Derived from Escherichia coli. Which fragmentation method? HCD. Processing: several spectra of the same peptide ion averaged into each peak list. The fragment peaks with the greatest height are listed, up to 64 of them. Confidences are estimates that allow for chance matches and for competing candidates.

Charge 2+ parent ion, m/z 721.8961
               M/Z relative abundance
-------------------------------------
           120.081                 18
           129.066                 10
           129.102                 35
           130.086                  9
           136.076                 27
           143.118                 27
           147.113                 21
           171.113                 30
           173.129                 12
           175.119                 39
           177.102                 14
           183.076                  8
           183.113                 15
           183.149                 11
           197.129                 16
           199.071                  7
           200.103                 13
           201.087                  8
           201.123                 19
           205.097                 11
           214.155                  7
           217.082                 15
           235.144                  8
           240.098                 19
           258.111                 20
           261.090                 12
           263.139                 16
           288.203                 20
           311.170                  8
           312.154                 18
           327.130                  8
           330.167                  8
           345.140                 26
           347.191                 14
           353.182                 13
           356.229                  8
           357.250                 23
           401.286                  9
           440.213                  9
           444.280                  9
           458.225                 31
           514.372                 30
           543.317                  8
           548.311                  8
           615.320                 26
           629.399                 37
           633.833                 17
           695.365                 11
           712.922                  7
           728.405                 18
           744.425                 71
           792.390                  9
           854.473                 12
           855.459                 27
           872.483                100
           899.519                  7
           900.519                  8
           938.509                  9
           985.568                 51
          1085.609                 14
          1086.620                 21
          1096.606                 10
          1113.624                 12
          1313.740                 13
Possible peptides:
1. LSEQIQN(deam)DLLLR (prob. 99%)
Modified residues: deamidation on N7
Intensity explained: 54%
Cleavages seen: 10 of 11
Protein: Putative acyl-CoA dehydrogenase AidB (aidB, P33224)
Location: 523-534
Species: Escherichia coli
Residues the ladder does not order: L1-S2
Labelled peaks:
mz,ion
175.119,y1
288.203,y2
401.286,y3
514.372,y4
629.399,y5
744.425,y6
872.483,y7
985.568,y8
1113.624,y9
201.123,b2
330.167,b3
458.225,b4
854.473,y7-H2O
855.459,y7-NH3
1096.606,y9-NH3
548.311,y9-H2O 2+
183.113,b2-H2O
312.154,b3-H2O
440.213,b4-H2O
173.129,a2
199.071,int SE-H2O
217.082,int SE
240.098,int EQ-H2O
258.111,int EQ
327.130,int SEQ-H2O
345.140,int SEQ